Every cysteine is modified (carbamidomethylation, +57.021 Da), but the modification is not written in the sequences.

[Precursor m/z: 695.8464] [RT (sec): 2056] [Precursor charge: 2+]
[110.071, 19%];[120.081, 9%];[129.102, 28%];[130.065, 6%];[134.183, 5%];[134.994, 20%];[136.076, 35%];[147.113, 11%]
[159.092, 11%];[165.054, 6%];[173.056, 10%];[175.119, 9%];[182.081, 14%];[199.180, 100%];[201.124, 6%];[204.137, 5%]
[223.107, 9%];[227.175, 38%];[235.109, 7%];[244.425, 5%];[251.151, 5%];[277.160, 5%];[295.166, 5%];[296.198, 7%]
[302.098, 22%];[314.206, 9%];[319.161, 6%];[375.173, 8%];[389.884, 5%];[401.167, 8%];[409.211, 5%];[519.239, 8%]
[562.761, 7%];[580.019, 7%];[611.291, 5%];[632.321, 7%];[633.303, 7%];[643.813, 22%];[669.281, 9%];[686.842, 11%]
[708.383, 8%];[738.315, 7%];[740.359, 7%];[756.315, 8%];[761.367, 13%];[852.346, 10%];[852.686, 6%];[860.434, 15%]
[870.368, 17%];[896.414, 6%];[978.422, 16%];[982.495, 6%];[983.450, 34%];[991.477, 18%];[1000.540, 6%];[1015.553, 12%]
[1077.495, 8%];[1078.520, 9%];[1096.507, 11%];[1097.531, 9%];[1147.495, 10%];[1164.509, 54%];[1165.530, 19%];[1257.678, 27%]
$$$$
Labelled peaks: 182.081 y1, 295.166 y2, 409.211 y3, 633.303 y5, 978.422 y8, 1077.495 y9, 1164.509 y10, 227.175 b2, 314.206 b3, 982.495 b9, 1096.507 b10, 1147.495 y10-NH3, 296.198 b3-H2O, 1078.520 b10-H2O, 199.180 a2, 686.842 prec-H2O 2+, 201.124 internal IS, 110.071 imm H, 136.076 imm Y
Suggested sequence: LISVDTEHSNIY
ID confidence: 99%
Mods: none; Calculated mass: 1389.6776 Da; Error: +0.5 ppm; Bond coverage: 7 of 11; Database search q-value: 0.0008; Neutral mass: 1389.678 Da; Residues whose order the peaks leave open: D5-E7, H8-S9

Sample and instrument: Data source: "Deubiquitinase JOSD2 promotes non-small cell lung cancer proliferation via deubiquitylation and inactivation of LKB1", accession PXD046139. Sample source (organism): Homo sapiens. The study asks how the deubiquitinase JOSD2 promotes non-small cell lung cancer growth, and it identifies LKB1 as a substrate whose kinase activity JOSD2 suppresses. Experimental condition: material: cell lysate affinity pull-down. The digest was prepared with trypsin. MS2 spectra: HCD, acquired on Q Exactive Plus.